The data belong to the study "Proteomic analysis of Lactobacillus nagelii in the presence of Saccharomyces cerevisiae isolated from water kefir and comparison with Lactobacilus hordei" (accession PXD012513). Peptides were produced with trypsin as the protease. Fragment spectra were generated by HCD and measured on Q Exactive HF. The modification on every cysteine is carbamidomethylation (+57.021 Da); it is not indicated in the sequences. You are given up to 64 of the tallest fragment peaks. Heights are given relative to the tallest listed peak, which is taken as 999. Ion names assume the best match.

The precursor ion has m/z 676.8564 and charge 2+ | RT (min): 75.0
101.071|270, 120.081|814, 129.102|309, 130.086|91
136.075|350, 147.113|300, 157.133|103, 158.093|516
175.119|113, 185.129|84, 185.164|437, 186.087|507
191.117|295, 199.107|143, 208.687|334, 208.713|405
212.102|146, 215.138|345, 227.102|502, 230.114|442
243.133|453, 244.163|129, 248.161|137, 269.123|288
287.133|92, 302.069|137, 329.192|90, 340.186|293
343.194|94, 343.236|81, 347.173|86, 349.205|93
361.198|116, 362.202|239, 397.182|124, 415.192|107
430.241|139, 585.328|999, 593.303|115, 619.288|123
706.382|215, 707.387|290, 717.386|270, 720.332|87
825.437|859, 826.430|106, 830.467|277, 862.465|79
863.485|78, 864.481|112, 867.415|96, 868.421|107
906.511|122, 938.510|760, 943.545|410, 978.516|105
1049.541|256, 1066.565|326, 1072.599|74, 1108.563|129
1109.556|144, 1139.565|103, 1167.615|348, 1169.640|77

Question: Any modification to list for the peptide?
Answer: No, none.

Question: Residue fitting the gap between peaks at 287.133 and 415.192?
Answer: The step is 128.059; glutamine (Q) has residue mass 128.059 and matches it.

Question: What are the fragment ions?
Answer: 825.437: y7; 120.081: Imm-F; 938.510: y8; 158.093: a2; 186.087: b2; 1167.615: y10; 1066.565: y9; 129.102: y1-H2O; 147.113: y1; 269.123: b3-H2O; 101.071: Imm-Q; 1049.541: y9-NH3; 248.161: y2; 397.182: b4-H2O; 415.192: b4; 343.194: int(TQI); 349.205: y3; 287.133: b3; 130.086: y1-NH3

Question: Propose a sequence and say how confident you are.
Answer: NATQIFTEVTTK (prob. 99%)
Further peaks fit a co-eluting peptide: LAPEIINQISQK (2+), giving 185.129: b2; 362.202: y3; 717.386: y6; 830.467: y7; 1072.599: y9; 1169.640: y10